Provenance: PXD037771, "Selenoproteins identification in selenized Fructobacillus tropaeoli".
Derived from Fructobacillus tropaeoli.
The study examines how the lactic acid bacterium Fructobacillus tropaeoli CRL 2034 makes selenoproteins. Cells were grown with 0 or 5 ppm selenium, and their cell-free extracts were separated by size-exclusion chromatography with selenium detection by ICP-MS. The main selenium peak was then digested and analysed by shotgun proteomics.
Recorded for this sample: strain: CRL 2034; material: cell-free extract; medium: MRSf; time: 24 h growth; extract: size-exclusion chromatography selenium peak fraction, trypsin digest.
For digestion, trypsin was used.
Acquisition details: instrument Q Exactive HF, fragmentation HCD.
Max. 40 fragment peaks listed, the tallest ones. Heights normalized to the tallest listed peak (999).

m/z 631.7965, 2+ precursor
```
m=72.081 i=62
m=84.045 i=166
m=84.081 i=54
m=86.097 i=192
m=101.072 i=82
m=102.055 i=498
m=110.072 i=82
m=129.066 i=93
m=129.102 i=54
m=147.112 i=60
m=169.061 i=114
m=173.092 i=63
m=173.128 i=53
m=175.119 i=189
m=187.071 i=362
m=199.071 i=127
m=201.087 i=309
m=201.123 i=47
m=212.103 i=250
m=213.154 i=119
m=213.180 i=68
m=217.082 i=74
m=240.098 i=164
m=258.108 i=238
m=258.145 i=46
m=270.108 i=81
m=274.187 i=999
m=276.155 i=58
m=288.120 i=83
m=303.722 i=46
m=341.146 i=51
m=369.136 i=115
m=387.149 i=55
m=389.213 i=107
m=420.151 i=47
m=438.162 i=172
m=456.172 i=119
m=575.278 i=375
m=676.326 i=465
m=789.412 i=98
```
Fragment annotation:
175.12 → y1 +R
274.19 → y2 +V
389.21 → y3 +D
575.28 → y5 +GE
676.33 → y6 +T
789.41 → y7 +L
187.07 → b2 +EG
258.11 → b3 +A
387.15 → b4 +E
169.06 → b2-H2O
240.10 → b3-H2O
369.14 → b4-H2O
456.17 → b5-H2O
102.06 → a1
101.07 → int. GA-CO
129.07 → int. GA
173.09 → int. AE-CO
173.13 → int. SL-CO
199.07 → int. ES-H2O
201.09 → int. AE
201.12 → int. SL
217.08 → int. ES
270.11 → int. AES-H2O
288.12 → int. AES
72.08 → imm(V)
84.05 → imm(E-H2O)
86.10 → imm(L/I)
Proposed sequence: EGAESLTGEDVR
Certainty: near certain
PTMs: none; Formula: C50H83N15O23; Theoretical neutral mass: 1261.5786 Da; Bond coverage: 9 of 11; Residues the ladder does not order: E1-G2, G8-E9